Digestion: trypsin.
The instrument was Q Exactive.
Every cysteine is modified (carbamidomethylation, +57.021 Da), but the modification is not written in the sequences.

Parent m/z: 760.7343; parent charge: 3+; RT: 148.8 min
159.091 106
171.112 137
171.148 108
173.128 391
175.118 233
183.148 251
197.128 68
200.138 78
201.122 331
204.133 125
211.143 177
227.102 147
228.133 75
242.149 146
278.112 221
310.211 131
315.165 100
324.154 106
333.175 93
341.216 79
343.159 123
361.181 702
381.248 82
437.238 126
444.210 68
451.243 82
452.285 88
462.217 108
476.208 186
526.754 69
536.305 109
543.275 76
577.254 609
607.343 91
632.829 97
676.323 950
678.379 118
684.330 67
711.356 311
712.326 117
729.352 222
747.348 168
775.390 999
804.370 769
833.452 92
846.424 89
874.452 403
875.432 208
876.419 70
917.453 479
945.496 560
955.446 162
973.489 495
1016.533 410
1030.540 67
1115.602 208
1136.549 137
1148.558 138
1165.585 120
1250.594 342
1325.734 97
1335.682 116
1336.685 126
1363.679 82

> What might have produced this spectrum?
SILDNWPEPIVAAVVVTDGER (confidence 99%)

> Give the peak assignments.
- 175.118: y1
- 361.181: y3
- 476.208: y4
- 577.254: y5
- 676.323: y6
- 775.390: y7
- 874.452: y8
- 945.496: y9
- 1016.533: y10
- 1115.602: y11
- 1325.734: y13
- 201.122: b2
- 543.275: b5
- 729.352: b6
- 955.446: b8
- 1165.585: b10
- 1335.682: b12
- 712.326: b6-NH3
- 1148.558: b10-NH3
- 173.128: a2
- 171.112: internal VA
- 183.148: internal PI-CO
- 211.143: internal PI
- 227.102: internal PE
- 242.149: internal VAA
- 310.211: internal PIV
- 324.154: internal PEP
- 341.216: internal VAAV
- 343.159: internal LDN
- 381.248: internal PIVA
- 437.238: internal PEPI
- 452.285: internal PIVAA
- 536.305: internal PEPIV
- 607.343: internal PEPIVA
- 159.091: imm. W
- 1336.685: b12 isotope
Looks chimeric with: RFFPYYVYNIIGGLDEEGK (3+, m/z 760.71): y2 204.133, y3 333.175, b3 451.243, y4 462.217, b5 711.356, y7 747.348, y8 804.370, y9 917.453, b7 973.489, y10 1030.540, b8 1136.549, b9 1250.594, b10 1363.679